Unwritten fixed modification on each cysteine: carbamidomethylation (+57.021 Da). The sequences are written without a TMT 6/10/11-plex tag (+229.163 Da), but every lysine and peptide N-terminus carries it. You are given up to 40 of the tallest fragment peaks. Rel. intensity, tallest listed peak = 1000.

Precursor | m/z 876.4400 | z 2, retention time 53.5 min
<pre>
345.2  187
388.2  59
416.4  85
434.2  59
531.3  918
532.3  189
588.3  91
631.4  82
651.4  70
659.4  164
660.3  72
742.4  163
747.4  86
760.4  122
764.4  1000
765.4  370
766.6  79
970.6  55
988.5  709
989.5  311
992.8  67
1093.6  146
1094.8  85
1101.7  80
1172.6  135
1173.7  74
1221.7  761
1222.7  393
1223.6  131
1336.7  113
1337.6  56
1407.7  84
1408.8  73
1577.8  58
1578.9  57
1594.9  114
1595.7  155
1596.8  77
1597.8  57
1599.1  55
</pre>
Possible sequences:
- DADGATIDLAYGANR | secure, 99%
Theoretical neutral mass: 1750.8689 Da | Precursor mass error: -2.0 ppm | Bond coverage: 10 of 14 | Precursor neutral mass: 1750.865 Da | Order not shown by the fragments: I7-D8, Y11-N14
Ion assignments:
mz,ion
345.2,b1
388.2,a2
416.4,b2
531.3,b3
532.3,b3+i
588.3,b4
631.4,a5
651.4,y6
659.4,b5
660.3,b5+i
742.4,b6-H2O
747.4,y7-NH3
760.4,b6
764.4,y7
765.4,y7+i
970.6,b8-H2O
988.5,b8
989.5,b8+i
1093.6,y10
1094.8,y10+i
1101.7,b9
1172.6,b10
1173.7,b10+i
1221.7,y12
1222.7,y12+i
1336.7,y13
1337.6,y13+i
1407.7,y14
1408.8,y14+i
1577.8,b14
1578.9,b14+i

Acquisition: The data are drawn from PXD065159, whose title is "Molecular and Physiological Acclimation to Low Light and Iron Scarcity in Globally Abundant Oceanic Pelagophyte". Species sampled: Pelagomonas calceolata. Sample details: strain: CCMP1756; material: cells; medium: Aquil synthetic seawater; mixed conditions: iron replete, deplete and resupply at high and low light, day and night, plus pooled reference; fraction: 10. The protease used was trypsin. MS/MS on LTQ Orbitrap Velos, fragmentation by CID. Expect fragment mass errors of up to 0.5 m/z.